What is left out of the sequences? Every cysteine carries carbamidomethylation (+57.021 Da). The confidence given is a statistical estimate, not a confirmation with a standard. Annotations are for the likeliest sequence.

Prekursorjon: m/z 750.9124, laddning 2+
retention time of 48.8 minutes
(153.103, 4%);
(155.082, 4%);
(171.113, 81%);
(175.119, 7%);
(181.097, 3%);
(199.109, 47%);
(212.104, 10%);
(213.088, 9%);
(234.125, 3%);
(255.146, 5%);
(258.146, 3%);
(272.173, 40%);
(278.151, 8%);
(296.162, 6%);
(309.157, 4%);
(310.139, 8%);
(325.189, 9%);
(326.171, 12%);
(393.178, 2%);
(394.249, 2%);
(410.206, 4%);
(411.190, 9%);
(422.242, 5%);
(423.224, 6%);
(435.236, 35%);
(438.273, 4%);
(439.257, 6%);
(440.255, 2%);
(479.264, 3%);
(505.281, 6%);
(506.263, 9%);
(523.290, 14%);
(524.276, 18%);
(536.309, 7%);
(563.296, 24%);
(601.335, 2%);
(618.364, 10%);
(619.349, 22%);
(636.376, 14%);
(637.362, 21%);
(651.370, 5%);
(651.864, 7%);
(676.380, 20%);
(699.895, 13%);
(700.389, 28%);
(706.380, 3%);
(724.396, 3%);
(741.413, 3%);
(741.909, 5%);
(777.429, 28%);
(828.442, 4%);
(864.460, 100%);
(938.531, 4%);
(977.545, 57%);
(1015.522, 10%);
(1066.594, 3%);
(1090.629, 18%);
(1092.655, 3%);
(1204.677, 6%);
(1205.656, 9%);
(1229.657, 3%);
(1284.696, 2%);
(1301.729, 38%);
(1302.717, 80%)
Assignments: [(171.113, "a2"), (175.119, "y1"), (181.097, "b2-H2O"), (199.109, "b2"), (212.104, "int. PN"), (255.146, "y2-NH3"), (272.173, "y2"), (278.151, "b3-H2O"), (296.162, "b3"), (309.157, "int. PPN"), (325.189, "int. PNL"), (393.178, "b4-NH3"), (410.206, "b4"), (422.242, "int. PPNL"), (435.236, "y3"), (438.273, "int. PNLL"), (505.281, "b5-H2O"), (506.263, "b5-NH3"), (523.290, "b5"), (563.296, "y4"), (618.364, "b6-H2O"), (619.349, "b6-NH3"), (636.376, "b6"), (651.370, "y11^2"), (676.380, "y5"), (699.895, "y12^2"), (706.380, "b7-NH3"), (741.413, "p-H2O^2"), (741.909, "p-NH3^2"), (777.429, "y6"), (864.460, "y7"), (977.545, "y8"), (1090.629, "y9"), (1204.677, "y10"), (1284.696, "y11-NH3"), (1301.729, "y11")]
Top hit: TPPNLLSTLQYPR as its M+1 isotope
Match probability: 50%
Competing matches: TPPN[Deamidated]LLSTLQYPR (40%)
Protein match: Disabled homolog 2-interacting protein (DAB2IP, Q5VWQ8); Species: Homo sapiens; Neutral mass: 1499.810 Da (M+1 peak)

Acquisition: In terms of species, the sample is from Homo sapiens. The proteins had been digested by trypsin. Fragmentation = HCD.